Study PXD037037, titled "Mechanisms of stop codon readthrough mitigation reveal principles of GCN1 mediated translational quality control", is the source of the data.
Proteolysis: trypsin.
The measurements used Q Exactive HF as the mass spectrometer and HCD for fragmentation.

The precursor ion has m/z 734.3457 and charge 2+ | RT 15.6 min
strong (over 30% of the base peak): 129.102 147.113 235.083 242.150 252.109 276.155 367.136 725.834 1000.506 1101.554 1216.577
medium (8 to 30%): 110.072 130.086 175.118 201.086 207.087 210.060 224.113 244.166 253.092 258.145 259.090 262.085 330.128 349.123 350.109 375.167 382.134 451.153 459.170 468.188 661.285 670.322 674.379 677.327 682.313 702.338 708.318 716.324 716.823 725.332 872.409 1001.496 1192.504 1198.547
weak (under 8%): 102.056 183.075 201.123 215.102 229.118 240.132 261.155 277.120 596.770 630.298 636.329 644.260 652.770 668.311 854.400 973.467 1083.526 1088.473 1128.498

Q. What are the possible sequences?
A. NHDTPNDRELEK
ID confidence: 99%

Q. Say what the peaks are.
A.
- Imm-E, 102.056
- Imm-H, 110.072
- y1-H2O, 129.102
- y1-NH3, 130.086
- y1, 147.113
- a2, 224.113
- b2-NH3, 235.083
- b2, 252.109
- internal HD, 253.092
- y2-H2O, 258.145
- y2, 276.155
- b3-H2O, 349.123
- b3-NH3, 350.109
- b3, 367.136
- b4-NH3, 451.153
- b4, 468.188
- b10 2+, 596.770
- b11 2+, 661.285
- y11-H2O 2+, 668.311
- y5, 674.379
- y11 2+, 677.327
- precursor-H2O 2+, 725.332
- precursor-NH3 2+, 725.834
- y8, 1000.506
- y9, 1101.554
- y10, 1216.577

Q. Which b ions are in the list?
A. b2, b3, b4, b10 and b11.

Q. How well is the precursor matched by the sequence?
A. We calculate m/z 734.3448, so the error is +1.3 ppm.